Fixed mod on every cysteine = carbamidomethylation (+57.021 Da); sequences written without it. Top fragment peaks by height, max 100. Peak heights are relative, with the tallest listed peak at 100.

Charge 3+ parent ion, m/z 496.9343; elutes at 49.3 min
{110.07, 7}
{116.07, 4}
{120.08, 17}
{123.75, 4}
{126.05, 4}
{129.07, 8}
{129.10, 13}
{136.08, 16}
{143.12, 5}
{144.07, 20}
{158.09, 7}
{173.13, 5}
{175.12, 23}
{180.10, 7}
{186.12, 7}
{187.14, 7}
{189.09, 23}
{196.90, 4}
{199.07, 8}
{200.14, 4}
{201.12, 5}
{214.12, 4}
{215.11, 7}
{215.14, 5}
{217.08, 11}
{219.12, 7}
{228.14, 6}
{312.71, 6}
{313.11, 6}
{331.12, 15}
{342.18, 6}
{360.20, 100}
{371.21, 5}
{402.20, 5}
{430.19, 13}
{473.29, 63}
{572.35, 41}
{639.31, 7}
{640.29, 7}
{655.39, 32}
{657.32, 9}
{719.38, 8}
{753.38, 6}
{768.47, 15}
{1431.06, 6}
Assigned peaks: 175.12 = y1, 360.20 = y4, 473.29 = y5, 572.35 = y6, 217.08 = b2, 331.12 = b3, 430.19 = b4, 657.32 = b6, 158.09 = y1-17, 215.11 = y2-17, 655.39 = y7-64, 768.47 = y8-64, 199.07 = b2-18, 313.11 = b3-18, 639.31 = b6-18, 640.29 = b6-17, 753.38 = b7-17, 189.09 = a2, 402.20 = a4, 129.07 = int(GA), 186.12 = int(NV-28), 200.14 = int(VQ-28), 214.12 = int(NV), 228.14 = int(VQ), 342.18 = int(NVQ)
Candidates:
- DTNVQVLM[Oxidation]VLGAGR (prob. 99%)
Calculated mass: 1487.7766 Da
Precursor error: +3.0 ppm
Explained intensity: 73%
Protein match: Protein arginine N-methyltransferase 5 (PRMT5, O14744)
Location: 355-368
Taxon: Homo sapiens
Order not shown by the fragments: D1-T2, Q5-V6, L7-M8, G11-G13

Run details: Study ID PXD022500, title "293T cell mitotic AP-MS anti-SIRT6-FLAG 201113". The biological material was derived from Homo sapiens. The sample: strain: HEK293T; material: cells; treatment: paclitaxel (mitotic arrest); time: mitosis; medium: DMEM with 10% fetal bovine serum; extract: anti-FLAG immunoprecipitation, in-gel digest. The protease used was trypsin. Instrument: Q Exactive HF; fragmentation: HCD.